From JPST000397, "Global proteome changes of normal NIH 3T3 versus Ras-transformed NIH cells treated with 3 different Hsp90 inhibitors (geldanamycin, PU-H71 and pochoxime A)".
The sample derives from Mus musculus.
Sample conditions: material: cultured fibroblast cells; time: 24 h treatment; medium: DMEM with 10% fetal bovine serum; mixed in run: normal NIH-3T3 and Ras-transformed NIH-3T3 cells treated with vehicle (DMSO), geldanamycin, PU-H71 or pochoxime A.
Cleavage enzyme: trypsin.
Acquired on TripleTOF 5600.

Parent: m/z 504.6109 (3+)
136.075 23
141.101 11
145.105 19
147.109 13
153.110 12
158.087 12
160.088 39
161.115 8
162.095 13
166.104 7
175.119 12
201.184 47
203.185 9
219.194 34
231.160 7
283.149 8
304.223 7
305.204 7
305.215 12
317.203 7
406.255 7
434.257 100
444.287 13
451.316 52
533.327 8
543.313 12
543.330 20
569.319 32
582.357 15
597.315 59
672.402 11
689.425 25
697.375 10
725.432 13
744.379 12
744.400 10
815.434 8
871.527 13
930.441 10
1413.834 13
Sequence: [iTRAQ8plex]-EYFADMK[iTRAQ8plex] [90%]
Modified residues: an iTRAQ 8-plex tag on the N-terminus and an iTRAQ 8-plex tag on K7
Elemental formula: C55[13C]14H106N14[15N]2O19S
Theoretical neutral mass: 1510.7951 Da
Matched intensity: 44%
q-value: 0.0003
Protein's organism: Mus musculus
Residues whose order the peaks leave open: none
Peak labels: Y immonium 136.075, a1 406.255, b1 434.257, y1 451.316, a2 569.319, y2 582.357, b2 597.315, y3 697.375, b3 744.379, b4 815.434, b5 930.441